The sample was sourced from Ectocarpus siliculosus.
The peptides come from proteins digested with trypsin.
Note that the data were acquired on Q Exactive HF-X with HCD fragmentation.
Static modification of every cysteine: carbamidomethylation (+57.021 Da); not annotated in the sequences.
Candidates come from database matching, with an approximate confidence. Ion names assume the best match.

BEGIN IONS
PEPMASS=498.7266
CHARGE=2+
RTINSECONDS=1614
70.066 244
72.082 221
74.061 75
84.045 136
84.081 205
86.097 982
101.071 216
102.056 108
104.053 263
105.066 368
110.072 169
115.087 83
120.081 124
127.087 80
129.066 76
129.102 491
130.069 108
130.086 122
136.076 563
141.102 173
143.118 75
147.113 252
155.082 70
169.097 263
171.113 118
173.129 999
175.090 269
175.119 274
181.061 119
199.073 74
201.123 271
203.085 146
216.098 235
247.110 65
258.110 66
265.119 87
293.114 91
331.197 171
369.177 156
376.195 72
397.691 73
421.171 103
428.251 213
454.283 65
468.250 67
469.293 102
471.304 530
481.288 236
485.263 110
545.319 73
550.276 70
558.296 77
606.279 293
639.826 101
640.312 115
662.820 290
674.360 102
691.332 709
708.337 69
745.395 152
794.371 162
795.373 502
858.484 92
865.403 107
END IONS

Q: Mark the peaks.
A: 70.066 (immonium P) | 84.081 (immonium K-NH3) | 104.053 (immonium M) | 129.102 (y1-H2O) | 130.086 (y1-NH3) | 136.076 (immonium Y) | 147.113 (y1) | 175.090 (a2) | 201.123 (y2-NH3) | 203.085 (b2) | 369.177 (y7^2) | 397.691 (y8^2) | 468.250 (y4) | 794.371 (y8) | 865.403 (y9)

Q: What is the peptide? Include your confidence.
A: MAGPGDSYAK
Certainty: 99%
Apparently also in the isolation window: SQYEQLAEQNRK/3 at m/z 498.58, with 216.098 (b2) | 545.319 (y4) | 674.360 (y5) | 745.395 (y6) | 858.484 (y7)